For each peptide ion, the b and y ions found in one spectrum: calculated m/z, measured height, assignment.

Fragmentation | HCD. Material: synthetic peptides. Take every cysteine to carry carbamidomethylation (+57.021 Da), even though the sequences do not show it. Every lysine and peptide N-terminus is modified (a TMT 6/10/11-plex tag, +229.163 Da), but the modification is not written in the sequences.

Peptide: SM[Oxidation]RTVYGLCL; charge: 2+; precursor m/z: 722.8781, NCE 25
292.133	529	y2
317.202	50	b1
405.217	50	y3
410.731	60	b5^2
462.238	70	y4
492.263	150	b6^2
520.773	60	b7^2
577.315	280	b8^2
620.339	50	b3
657.331	999	b9^2
820.455	120	b5
983.518	120	b6
1040.540	70	b7
1153.624	260	b8

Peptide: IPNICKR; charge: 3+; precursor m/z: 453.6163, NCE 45
175.119	370	y1
266.692	20	y2^2
343.254	999	b1
346.707	10	y3^2
403.249	20	y4^2
440.307	40	b2
460.271	30	y5^2
508.797	290	y6^2
532.377	10	y2
554.350	290	b3
667.434	30	b4
692.407	20	y3
805.492	20	y4
919.534	30	y5
1016.587	90	y6

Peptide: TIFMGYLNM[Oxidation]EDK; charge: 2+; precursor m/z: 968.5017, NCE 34
331.218	559	b1
376.276	999	y1
444.302	599	b2
491.303	210	y2
591.370	539	b3
620.345	120	y3
722.411	410	b4
767.381	40	y4
779.432	230	b5
803.396	30	y11^2
881.424	100	y5
942.496	300	b6
994.508	90	y6
1055.580	210	b7
1157.571	30	y7
1169.623	140	b8
1214.592	110	y8
1345.633	80	y9
1492.701	70	y10
1560.728	60	b11

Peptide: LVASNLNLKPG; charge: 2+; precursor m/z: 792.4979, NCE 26
343.254	60	b1
442.323	60	b2
513.360	40	b3
530.350	40	y3
600.392	20	b4
643.434	20	y4
706.456	999	b9^2
714.435	30	b5
754.982	10	b10^2
757.477	40	y5
827.519	30	b6
870.561	20	y6
941.562	30	b7
984.604	20	y7
1054.646	40	b8
1071.636	50	y8
1142.673	60	y9
1241.741	60	y10

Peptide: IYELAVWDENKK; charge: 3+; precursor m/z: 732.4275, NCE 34
343.254	440	b1
367.270	50	y2^2
376.276	160	y1
424.292	190	y3^2
488.813	999	y4^2
506.318	110	b2
546.327	120	y5^2
635.360	260	b3
639.366	290	y6^2
688.901	170	y7^2
724.419	250	y8^2
748.444	170	b4
780.961	220	y9^2
819.481	280	b5
845.482	120	y10^2
847.577	40	y3
910.503	80	b11^2
918.550	210	b6
927.014	440	y11^2
976.619	50	y4
1091.646	60	y5
1219.656	140	b8
1277.725	60	y6
1376.794	30	y7

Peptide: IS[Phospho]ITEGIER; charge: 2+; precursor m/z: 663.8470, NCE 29
175.119	999	y1
304.162	150	y2
343.254	569	b1
417.246	30	y3
474.267	719	y4
510.253	220	b2
603.310	170	y5
704.357	310	y6
724.384	40	b4
817.441	569	y7
853.427	110	b5
910.448	160	b6
984.440	80	y8
1023.532	80	b7
1152.575	130	b8

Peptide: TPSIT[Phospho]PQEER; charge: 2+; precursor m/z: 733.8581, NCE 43
175.119	739	y1
304.162	629	y2
331.218	999	b1
433.204	90	y3
515.303	390	b3
561.263	40	y4
628.387	190	b4
658.315	989	y5

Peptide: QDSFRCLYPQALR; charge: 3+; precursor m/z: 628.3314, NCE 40
120.081	260	F immonium
175.119	999	y1
288.203	60	y2
292.679	50	y5^2
358.229	110	b1
359.240	70	y3
432.232	90	b5^2
473.256	280	b2
487.299	160	y4
512.248	120	b6^2
560.288	160	b3
568.790	170	b7^2
584.352	490	y5
650.321	310	b8^2
698.848	50	b9^2
705.869	200	y11^2
707.356	170	b4
747.415	200	y6
762.877	190	b10^2
763.383	260	y12^2
860.499	130	y7
863.457	250	b5
1020.530	170	y8

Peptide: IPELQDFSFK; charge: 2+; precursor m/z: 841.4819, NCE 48
343.254	999	b1
376.276	669	y1
440.307	40	b2
523.344	330	y2
569.350	200	b3
610.376	310	y3
682.434	30	b4
757.445	210	y4
810.492	10	b5
872.472	90	y5
925.519	50	b6
1000.530	30	y6
1113.614	20	y7
1339.710	30	y9

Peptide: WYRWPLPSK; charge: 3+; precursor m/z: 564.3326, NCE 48
280.684	70	y3^2
368.211	450	b3^2
376.276	529	y1
416.250	450	b1
461.250	40	b4^2
463.308	410	y2
509.777	70	b5^2
556.843	20	y7^2
560.361	999	y3
566.319	30	b6^2
579.313	290	b2
638.374	10	y8^2
673.445	90	y4
735.414	50	b3
770.497	110	y5
956.577	20	y6